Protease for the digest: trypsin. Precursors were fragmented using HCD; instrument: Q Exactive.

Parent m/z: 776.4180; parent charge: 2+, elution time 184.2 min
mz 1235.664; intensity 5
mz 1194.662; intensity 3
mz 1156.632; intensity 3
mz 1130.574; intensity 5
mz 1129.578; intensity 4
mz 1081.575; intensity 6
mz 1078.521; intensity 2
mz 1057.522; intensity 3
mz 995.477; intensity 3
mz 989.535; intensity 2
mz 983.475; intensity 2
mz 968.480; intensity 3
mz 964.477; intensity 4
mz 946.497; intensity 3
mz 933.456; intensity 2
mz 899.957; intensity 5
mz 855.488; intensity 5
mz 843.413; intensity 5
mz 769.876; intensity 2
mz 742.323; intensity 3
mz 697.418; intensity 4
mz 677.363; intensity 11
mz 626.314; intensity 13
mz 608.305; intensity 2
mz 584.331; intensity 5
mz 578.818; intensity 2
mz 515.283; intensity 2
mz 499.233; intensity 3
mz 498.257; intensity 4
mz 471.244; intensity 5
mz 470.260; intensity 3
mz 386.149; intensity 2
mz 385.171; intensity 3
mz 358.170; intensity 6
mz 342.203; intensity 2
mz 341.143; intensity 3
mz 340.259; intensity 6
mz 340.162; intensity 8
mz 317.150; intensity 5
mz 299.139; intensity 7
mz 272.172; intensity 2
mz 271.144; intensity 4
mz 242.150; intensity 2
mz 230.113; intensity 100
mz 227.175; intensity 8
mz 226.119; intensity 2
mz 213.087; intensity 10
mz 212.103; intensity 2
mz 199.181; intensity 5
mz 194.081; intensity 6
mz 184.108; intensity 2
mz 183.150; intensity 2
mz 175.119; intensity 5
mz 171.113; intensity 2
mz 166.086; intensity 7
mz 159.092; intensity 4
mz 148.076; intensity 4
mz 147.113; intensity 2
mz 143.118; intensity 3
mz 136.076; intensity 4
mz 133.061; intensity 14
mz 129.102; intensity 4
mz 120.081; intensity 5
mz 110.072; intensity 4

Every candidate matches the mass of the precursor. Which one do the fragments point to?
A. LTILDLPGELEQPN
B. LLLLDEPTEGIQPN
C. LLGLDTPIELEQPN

Answer: B (LLLLDEPTEGIQPN). b and y ions matched: 4 for A, 8 for B and 5 for C.

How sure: very strong
Interpreted peaks: 133.061 -> y1; 143.118 -> int. GI-CO; 171.113 -> int. GI; 199.181 -> a2; 212.103 -> y2-H2O; 213.087 -> y2-NH3; 226.119 -> int. QP; 227.175 -> b2; 230.113 -> y2; 242.150 -> int. IQ; 340.162 -> y3-H2O; 340.259 -> b3; 341.143 -> y3-NH3; 342.203 -> int. LLD; 358.170 -> y3; 385.171 -> int. PTEG; 471.244 -> int. LLDE; 498.257 -> int. PTEGI; 626.314 -> int. PTEGIQ; 697.418 -> b6; 1081.575 -> b10; 1194.662 -> b11